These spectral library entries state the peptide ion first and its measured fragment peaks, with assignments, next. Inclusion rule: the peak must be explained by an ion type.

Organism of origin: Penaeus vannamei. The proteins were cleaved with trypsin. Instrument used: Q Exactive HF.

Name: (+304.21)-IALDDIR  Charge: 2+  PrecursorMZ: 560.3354
<peaks>
158.094:7 <y(1)-NH3>
175.119:38 <y(1)>
271.176:7 <y(2)-NH3>
288.202:100 <y(2)>
390.295:6 <a(1)>
403.229:7 <y(3)>
418.291:29 <b(1)>
489.325:9 <b(2)>
702.380:14 <y(6)>
717.441:6 <b(4)>
832.464:23 <b(5)>
</peaks>
Posterior probability: 0.95